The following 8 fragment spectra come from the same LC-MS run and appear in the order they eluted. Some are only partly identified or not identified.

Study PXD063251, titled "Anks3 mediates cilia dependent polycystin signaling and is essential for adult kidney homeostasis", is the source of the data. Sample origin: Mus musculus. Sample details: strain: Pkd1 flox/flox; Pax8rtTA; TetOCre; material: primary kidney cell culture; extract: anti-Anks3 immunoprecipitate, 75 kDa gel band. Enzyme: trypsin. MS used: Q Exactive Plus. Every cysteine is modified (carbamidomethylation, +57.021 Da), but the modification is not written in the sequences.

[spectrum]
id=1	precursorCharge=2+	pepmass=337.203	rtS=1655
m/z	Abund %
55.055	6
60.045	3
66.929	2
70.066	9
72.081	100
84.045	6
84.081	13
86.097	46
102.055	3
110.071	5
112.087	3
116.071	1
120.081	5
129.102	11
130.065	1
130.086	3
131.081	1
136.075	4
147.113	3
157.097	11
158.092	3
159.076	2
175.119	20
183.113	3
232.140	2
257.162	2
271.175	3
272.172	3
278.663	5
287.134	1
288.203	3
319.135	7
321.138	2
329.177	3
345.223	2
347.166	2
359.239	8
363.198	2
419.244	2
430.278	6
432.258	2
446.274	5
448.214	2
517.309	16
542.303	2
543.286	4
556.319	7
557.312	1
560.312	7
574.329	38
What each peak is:
- y1 +R, 175.119
- y2 +L, 288.203
- y3 +A, 359.239
- y4 +A, 430.278
- y5 +S, 517.309
- y6 +G, 574.329
- b2 +VG, 157.097
- y1-NH3, 158.092
- y2-NH3, 271.175
- y6-H2O, 556.319
- y6-H2O^2, 278.663
- a2, 129.102
- internal-SA-CO, 131.081
- internal-SA, 159.076
- internal-GSAA, 287.134
- immonium S, 60.045
- immonium V, 72.081
- immonium L/I, 86.097
- immonium R-NH3, 112.087
First choice: VGSAALR, 95%
Modified residues: none
Monoisotopic mass: 672.3919 Da
Explained intensity: 71%
Bond coverage: 6 of 6
Protein match: Treacle protein (Tcof1, O08784)
Species: Mus musculus

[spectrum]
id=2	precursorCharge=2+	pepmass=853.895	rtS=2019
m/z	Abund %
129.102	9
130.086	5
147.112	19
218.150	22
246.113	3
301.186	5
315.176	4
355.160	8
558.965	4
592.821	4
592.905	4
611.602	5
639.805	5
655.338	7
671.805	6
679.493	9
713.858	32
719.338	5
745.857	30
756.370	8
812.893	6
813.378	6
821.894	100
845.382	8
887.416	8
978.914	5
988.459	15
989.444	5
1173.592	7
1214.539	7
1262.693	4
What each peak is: -
First choice: not identified

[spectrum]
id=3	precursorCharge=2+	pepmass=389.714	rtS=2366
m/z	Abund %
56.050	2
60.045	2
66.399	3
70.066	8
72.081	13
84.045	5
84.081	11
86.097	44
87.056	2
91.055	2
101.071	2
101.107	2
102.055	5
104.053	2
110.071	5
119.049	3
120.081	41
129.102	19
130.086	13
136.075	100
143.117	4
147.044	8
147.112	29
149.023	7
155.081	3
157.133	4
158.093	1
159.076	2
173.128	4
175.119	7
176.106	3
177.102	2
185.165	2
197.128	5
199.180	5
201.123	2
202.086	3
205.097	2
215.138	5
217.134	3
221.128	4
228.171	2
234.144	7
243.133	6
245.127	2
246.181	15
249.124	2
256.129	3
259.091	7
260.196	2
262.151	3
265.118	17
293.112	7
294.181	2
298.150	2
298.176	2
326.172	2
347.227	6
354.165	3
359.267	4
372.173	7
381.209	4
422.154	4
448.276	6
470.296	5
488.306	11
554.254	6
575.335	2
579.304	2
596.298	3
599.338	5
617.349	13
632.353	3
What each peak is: -
First choice: not identified

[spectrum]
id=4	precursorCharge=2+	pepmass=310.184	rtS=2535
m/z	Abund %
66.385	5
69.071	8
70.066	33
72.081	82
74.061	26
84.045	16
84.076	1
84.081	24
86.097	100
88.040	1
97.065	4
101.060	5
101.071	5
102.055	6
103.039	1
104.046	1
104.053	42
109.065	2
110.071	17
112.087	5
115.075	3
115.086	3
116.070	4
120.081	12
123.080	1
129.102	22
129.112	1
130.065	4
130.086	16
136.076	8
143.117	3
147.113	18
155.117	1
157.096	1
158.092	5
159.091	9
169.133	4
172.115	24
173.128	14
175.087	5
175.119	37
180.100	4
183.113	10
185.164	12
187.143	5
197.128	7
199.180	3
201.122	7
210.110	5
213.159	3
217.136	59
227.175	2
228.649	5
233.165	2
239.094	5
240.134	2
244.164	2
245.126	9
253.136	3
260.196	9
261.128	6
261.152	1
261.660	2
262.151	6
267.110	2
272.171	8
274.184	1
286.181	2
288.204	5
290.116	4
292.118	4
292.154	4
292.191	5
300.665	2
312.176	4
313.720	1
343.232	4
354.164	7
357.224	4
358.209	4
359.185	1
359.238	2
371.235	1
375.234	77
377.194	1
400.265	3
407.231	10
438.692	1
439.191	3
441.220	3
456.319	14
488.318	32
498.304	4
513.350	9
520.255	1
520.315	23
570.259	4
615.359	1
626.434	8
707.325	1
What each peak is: -
First choice: no peptide assigned

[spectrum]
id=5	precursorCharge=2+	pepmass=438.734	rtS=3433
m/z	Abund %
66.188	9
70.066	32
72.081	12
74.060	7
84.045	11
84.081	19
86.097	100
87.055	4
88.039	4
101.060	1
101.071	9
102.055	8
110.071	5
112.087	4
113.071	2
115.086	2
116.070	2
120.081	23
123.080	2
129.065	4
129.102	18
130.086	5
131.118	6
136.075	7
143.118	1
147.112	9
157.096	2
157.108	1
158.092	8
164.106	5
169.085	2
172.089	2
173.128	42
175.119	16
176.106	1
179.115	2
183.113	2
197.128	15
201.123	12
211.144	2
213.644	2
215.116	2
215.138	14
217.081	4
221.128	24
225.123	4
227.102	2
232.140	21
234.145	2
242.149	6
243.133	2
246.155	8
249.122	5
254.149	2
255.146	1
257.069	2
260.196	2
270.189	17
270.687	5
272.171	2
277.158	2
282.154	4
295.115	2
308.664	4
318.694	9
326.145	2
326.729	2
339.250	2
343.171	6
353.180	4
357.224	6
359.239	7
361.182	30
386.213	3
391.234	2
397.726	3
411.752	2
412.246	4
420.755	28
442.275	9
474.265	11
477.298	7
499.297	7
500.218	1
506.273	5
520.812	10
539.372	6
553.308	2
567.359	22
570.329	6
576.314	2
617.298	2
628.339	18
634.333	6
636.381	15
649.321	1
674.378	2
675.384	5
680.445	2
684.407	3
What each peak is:
- y1 +R, 175.119
- y2 +A, 246.155
- y3 +L, 359.239
- y4 +M[Oxidation], 506.273
- y5 +Q, 634.333
- b2 +EI, 243.133
- y1-H2O, 157.108
- y1-NH3, 158.092
- y4-CH4SO, 442.275
- b2-H2O, 225.123
- b3-H2O, 353.180
- b4-H2O, 500.218
- a1, 102.055
- a2, 215.138
- immonium E-H2O, 84.045
- immonium L/I, 86.097
- immonium Q, 101.071
- immonium R-NH3, 112.087
First choice: EIQM[Oxidation]LAR, 80%

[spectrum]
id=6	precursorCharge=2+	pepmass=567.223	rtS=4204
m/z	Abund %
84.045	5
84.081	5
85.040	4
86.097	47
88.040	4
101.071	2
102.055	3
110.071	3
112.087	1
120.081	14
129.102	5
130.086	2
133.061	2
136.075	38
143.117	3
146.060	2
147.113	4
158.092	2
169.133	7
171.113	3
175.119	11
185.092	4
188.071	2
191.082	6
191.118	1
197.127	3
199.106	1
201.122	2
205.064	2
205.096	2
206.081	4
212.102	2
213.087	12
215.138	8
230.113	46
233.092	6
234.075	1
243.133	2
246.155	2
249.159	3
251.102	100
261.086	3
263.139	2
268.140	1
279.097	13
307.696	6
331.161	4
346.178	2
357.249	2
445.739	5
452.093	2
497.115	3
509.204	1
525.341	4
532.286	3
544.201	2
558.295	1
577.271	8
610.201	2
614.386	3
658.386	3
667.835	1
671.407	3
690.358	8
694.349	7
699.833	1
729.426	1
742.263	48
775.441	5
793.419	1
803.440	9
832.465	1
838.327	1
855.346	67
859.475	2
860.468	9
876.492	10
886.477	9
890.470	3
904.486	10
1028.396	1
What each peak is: -
First choice: unidentified

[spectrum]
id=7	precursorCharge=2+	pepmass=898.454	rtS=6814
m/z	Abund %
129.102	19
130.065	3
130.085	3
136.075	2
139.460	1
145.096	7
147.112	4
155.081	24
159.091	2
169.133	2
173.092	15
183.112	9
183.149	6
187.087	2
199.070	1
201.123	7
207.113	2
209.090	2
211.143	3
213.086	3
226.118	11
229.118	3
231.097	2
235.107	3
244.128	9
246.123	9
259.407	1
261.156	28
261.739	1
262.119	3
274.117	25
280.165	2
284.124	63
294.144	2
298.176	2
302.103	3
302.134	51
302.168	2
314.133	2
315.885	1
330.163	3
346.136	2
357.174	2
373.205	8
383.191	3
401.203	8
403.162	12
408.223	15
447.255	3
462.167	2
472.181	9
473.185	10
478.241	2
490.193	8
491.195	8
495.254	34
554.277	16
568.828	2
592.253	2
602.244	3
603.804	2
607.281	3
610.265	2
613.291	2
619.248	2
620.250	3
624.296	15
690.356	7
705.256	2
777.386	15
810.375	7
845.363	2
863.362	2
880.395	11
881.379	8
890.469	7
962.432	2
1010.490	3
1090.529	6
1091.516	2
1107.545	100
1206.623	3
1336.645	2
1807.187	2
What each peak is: -
First choice: unidentified

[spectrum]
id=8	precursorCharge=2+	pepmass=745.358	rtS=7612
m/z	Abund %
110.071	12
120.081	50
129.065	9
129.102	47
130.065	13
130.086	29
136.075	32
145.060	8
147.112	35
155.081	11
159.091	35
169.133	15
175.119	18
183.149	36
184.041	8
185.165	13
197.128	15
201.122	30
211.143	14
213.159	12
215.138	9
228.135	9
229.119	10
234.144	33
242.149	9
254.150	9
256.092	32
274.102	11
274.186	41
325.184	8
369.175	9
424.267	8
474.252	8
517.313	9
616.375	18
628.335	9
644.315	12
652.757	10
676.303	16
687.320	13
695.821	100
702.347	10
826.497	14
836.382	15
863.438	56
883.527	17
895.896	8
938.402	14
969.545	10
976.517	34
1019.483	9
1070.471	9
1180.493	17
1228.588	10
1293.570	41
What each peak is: -
First choice: unidentified